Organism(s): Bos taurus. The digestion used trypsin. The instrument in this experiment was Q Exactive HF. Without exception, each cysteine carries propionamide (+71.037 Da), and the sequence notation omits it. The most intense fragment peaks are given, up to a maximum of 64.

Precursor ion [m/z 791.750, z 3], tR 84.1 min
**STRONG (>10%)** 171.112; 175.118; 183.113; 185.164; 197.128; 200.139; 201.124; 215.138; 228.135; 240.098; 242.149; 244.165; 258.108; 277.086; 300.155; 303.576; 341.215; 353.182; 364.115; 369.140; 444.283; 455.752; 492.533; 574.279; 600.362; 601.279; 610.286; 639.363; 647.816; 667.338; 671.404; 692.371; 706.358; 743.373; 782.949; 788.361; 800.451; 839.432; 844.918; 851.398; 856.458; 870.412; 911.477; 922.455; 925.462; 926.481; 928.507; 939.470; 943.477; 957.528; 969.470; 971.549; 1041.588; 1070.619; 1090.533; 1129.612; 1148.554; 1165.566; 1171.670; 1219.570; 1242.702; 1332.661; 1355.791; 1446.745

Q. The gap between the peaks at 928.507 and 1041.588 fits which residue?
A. The separation is 113.081, consistent with leucine or isoleucine (L/I) at residue mass 113.084.

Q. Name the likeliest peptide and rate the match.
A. LSLHEYLSM[Oxidation]ELLQEAGVSIPK (confident)

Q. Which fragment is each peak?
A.
- 244.17: y2 +PK
- 444.28: y4 +SI
- 600.36: y6 +GV
- 671.40: y7 +A
- 800.45: y8 +E
- 928.51: y9 +Q
- 1041.59: y10 +L
- 201.12: b2 +LS
- 743.37: b6
- 856.46: b7 +L
- 943.48: b8 +S
- 1090.53: b9 +M[Oxidation]
- 1219.57: b10 +E
- 610.29: b10++
- 1332.66: b11 +L
- 911.48: y9-NH3
- 455.75: y9-H2O++
- 183.11: b2-H2O
- 601.28: b10-H2O++
- 228.14: int(AGV)
- 240.10: int(QE-H2O)
- 242.15: int(LQ)
- 258.11: int(QE)
- 277.09: int(M[Oxidation]E)
- 364.12: int(SM[Oxidation]E)

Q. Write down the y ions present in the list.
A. y2, y4, y6, y7, y8, y9 and y10.

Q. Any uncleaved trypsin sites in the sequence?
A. There are none.

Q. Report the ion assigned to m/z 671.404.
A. Assignment for m/z 671.404: y7, i.e. the last 7 residues (AGVSIPK), charge 1+.